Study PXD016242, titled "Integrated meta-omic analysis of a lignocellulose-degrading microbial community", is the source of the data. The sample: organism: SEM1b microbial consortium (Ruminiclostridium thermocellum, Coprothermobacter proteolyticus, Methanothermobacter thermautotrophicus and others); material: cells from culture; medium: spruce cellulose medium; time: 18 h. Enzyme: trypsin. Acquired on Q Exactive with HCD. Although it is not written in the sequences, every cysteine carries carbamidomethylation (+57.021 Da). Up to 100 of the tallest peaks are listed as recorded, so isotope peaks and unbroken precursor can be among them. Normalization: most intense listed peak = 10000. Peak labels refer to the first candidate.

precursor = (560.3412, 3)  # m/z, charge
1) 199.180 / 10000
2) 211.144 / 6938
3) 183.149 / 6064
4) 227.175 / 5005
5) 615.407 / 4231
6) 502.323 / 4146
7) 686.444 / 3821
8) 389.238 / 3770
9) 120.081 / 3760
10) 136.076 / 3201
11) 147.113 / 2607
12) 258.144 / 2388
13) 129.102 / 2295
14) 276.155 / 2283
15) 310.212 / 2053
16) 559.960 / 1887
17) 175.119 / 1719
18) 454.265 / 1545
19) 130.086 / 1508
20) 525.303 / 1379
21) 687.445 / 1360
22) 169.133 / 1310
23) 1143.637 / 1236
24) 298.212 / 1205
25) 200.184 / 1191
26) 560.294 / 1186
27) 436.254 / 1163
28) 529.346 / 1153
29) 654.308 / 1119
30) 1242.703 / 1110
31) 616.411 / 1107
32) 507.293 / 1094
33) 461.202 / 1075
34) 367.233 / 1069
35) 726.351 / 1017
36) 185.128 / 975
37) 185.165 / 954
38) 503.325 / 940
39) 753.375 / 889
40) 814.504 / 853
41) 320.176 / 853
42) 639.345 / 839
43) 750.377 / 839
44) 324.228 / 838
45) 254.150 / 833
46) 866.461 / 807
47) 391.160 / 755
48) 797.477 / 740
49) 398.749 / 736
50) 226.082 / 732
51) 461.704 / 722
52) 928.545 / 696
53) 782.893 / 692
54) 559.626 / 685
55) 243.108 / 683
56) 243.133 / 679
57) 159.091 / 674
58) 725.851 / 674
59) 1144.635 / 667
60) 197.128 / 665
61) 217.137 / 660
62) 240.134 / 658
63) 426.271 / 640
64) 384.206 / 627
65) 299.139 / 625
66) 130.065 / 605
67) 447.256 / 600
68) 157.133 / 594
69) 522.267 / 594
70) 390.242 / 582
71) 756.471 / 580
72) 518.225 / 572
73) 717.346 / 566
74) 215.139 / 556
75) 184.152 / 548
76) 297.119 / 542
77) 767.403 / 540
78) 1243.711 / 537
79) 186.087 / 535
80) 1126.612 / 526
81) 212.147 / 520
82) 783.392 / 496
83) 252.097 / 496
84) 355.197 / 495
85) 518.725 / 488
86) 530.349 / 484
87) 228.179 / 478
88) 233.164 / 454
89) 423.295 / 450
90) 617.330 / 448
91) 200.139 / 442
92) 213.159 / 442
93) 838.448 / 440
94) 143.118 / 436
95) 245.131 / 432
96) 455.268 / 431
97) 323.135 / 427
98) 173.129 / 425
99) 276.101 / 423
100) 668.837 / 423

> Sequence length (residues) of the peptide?
It has 16 residues.

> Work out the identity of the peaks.
- y1-H2O, 129.102
- y1-NH3, 130.086
- y1, 147.113
- a2, 199.180
- a2 13C, 200.184
- b2, 227.175
- b2 13C, 228.179
- y2-H2O, 258.144
- y2, 276.155
- internal ALL, 298.212
- internal PLV, 310.212
- b3, 324.228
- internal PLVG, 367.233
- y3, 389.238
- y3 13C, 390.242
- y7-H2O++, 398.749
- internal LPLV, 423.295
- internal QALL, 426.271
- internal PLVGS, 454.265
- internal PLVGS 13C, 455.268
- y4, 502.323
- y4 13C, 503.325
- internal PLVGSA, 525.303
- y5, 615.407
- y5 13C, 616.411
- y6, 686.444
- y6 13C, 687.445
- y7-NH3, 797.477
- y7, 814.504
- y8, 928.545
- y11-NH3, 1126.612
- y11, 1143.637
- y11 13C, 1144.635
- y12, 1242.703
- y12 13C, 1243.711

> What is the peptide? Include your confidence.
ILPLVGSANQALLLEK (0.99)